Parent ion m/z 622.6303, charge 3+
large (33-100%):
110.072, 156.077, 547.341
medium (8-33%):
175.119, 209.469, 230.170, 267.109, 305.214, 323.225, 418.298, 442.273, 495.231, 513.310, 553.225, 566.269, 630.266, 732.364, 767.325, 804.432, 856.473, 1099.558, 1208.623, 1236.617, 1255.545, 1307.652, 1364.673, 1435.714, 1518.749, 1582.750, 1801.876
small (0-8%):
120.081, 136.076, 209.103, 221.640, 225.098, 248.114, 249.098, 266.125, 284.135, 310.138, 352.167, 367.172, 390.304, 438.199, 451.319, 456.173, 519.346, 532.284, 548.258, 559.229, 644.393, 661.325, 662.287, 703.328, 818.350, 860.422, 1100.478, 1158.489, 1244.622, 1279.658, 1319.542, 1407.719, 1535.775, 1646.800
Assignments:
m/z 156.077: y1 +H
m/z 284.135: y2 +Q
m/z 559.229: y5 +GAM[Oxidation]
m/z 630.266: y6 +A
m/z 767.325: y7 +H
m/z 1319.542: y12
m/z 418.298: b1 +[TMTpro]-L
m/z 547.341: b2 +E
m/z 644.393: b3 +P
m/z 856.473: b5 +PD
m/z 1099.558: b7 +QN[Deamidated]
m/z 1236.617: b8 +H
m/z 1307.652: b9 +A
m/z 1364.673: b10 +G
m/z 1435.714: b11 +A
m/z 1582.750: b12 +M[Oxidation]
m/z 266.125: y2-H2O
m/z 267.109: y2-NH3
m/z 367.172: y3-CH4SO
m/z 495.231: y5-CH4SO
m/z 566.269: y6-CH4SO
m/z 703.328: y7-CH4SO
m/z 818.350: y8-CH4SO
m/z 1158.489: y11-CH4SO
m/z 1255.545: y12-CH4SO
m/z 1518.749: b12-CH4SO
m/z 1646.800: b13-CH4SO
m/z 390.304: a1
m/z 519.346: a2
m/z 1208.623: a8
m/z 1279.658: a9
m/z 1407.719: a11
m/z 209.103: internal-HA
m/z 310.138: internal-PPD
m/z 438.199: internal-PPDQ
m/z 456.173: internal-PDQN[Deamidated]
m/z 553.225: internal-PPDQN[Deamidated]
m/z 110.072: immonium H
m/z 305.214: tag ion
Match: [TMTpro]-LEPPDQN[Deamidated]HAGAM[Oxidation]QH
Chance of being right: 70%
Lower-ranked matches: [TMTpro]-LEPPDQ[Deamidated]NHAGAM[Oxidation]QH (prob. 30%)
Organism: Python bivittatus | Neutral mass: 1864.869 Da

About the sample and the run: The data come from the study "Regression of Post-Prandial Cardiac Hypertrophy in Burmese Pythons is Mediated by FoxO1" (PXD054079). Sample from Python bivittatus. Experimental condition: material: heart ventricle tissue; mixed: pooled feeding timepoints (TMT multiplex). enzyme=trypsin. Data were collected on Q Exactive HF-X. Charge deconvolution was applied to those fragments whose charge was readable.